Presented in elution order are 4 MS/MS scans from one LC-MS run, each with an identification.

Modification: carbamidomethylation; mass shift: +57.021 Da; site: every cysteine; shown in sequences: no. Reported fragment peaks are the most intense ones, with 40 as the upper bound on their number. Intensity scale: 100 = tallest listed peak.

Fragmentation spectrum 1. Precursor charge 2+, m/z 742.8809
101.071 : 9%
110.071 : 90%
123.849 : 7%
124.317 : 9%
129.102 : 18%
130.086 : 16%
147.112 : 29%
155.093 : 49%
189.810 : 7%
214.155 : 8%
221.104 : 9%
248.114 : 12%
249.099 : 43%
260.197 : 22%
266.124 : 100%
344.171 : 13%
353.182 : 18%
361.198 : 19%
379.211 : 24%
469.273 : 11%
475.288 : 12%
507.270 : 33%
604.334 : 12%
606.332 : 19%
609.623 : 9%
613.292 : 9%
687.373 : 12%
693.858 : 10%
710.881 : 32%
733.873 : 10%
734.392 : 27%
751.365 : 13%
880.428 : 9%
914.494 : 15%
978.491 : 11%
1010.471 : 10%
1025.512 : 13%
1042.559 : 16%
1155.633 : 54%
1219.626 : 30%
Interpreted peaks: 147.112 (y1 +K) | 260.197 (y2 +L) | 475.288 (y4 +NT) | 604.334 (y5 +E) | 751.365 (y6 +M(+15.99)) | 978.491 (y8 +VQ) | 1219.626 (y10 +LQ) | 266.124 (b2 +HQ) | 379.211 (b3 +L) | 507.270 (b4 +Q) | 606.332 (b5 +V) | 734.392 (b6 +Q) | 1010.471 (b8 +M(+15.99)E) | 613.292 (b10²⁺ +NT) | 129.102 (y1-H2O) | 130.086 (y1-NH3) | 914.494 (y8-CH4SO) | 1155.633 (y10-CH4SO) | 248.114 (b2-H2O) | 249.099 (b2-NH3) | 361.198 (b3-H2O) | 710.881 (p-CH4SO²⁺) | 733.873 (p-H2O²⁺) | 101.071 (immonium Q) | 110.071 (immonium H)
Rank 1: HQLQVQM(+15.99)ENTLK
Match confidence: very strong
Alternative assignments: n/a

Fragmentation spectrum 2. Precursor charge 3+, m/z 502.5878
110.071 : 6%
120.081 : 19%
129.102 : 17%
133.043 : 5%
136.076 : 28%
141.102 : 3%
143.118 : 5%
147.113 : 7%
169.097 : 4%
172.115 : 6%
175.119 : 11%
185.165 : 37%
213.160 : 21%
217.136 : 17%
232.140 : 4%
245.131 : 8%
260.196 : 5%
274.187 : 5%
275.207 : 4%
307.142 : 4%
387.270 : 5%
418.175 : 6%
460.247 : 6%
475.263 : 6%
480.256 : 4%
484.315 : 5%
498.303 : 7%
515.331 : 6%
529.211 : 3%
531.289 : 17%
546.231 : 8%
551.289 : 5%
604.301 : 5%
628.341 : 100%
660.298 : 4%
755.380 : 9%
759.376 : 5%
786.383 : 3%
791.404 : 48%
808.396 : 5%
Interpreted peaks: 175.119 (y1 +R) | 475.263 (y4 +QAT) | 604.301 (y5 +E) | 808.396 (y7 +GF) | 480.256 (b4) | 551.289 (b5 +A) | 755.380 (b7 +FG) | 120.081 (immonium F)
Rank 1: RPPEAFGFEQATR
Match confidence: strong
Alternative assignments: n/a

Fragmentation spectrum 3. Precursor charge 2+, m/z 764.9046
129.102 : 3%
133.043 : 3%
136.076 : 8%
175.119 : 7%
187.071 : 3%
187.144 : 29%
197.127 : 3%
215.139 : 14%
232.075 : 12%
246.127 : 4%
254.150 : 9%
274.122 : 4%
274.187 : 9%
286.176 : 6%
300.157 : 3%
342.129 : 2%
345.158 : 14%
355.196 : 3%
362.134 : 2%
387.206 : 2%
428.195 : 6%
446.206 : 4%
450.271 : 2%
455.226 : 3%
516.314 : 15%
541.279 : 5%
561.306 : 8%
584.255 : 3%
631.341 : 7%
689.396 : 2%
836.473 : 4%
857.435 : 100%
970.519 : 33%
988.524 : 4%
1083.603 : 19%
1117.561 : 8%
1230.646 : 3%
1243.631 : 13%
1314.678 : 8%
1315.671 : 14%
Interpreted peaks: 175.119 (y1 +R) | 274.187 (y2 +V) | 516.314 (y4 +LE) | 631.341 (y5 +D) | 857.435 (y7 +PE) | 970.519 (y8 +L) | 1083.603 (y9 +L) | 1243.631 (y10 +C) | 1314.678 (y11 +A) | 215.139 (b2 +TI) | 286.176 (b3 +A) | 446.206 (b4 +C) | 197.127 (b2-H2O) | 428.195 (b4-H2O) | 541.279 (b5-H2O) | 187.144 (a2) | 232.075 (AC internal) | 246.127 (CL-CO internal) | 274.122 (CL internal) | 342.129 (PED internal) | 345.158 (IAC internal) | 387.206 (CLL internal) | 584.255 (PEDLE internal) | 133.043 (immonium C(cam))
Rank 1: TIACLLPEDLEVR
Match confidence: very strong
Alternative assignments: n/a

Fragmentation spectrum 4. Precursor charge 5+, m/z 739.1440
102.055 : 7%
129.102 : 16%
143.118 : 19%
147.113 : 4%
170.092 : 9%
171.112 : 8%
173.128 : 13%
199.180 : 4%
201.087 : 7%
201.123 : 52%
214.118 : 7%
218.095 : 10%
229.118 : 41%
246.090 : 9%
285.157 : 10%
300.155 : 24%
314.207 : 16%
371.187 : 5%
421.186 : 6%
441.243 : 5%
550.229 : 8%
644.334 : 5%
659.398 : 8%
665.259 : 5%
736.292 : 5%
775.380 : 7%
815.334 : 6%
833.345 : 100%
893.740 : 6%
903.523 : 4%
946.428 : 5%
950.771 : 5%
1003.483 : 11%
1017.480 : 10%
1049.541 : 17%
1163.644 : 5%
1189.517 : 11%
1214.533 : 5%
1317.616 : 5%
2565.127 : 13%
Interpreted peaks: 147.113 (y1 +K) | 421.186 (y3 +CN) | 550.229 (y4 +E) | 665.259 (y5 +D) | 736.292 (y6 +A) | 833.345 (y7 +P) | 946.428 (y8 +L) | 1189.517 (y10 +DQ) | 1317.616 (y11 +K) | 1214.533 (y20²⁺) | 2565.127 (y21 +H) | 229.118 (b2 +VE) | 300.155 (b3 +A) | 129.102 (y1-H2O) | 815.334 (y7-H2O) | 201.123 (a2) | 143.118 (AV-CO internal) | 171.112 (AV internal) | 201.087 (EA internal) | 214.118 (VN internal) | 218.095 (NM-CO internal) | 246.090 (NM internal) | 285.157 (AVN internal) | 102.055 (immonium E)
Rank 1: VEAVNMAEGIIHDTETKMEEFKDQLPADECNK
Match confidence: strong
Alternative assignments: n/a

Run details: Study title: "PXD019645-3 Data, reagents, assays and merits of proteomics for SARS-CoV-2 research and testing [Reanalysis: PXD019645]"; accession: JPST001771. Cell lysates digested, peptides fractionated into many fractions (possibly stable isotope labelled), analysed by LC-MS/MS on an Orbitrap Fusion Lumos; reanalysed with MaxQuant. The sample: material: cells. Cleaved with trypsin. Acquisition instrument: Orbitrap Fusion Lumos.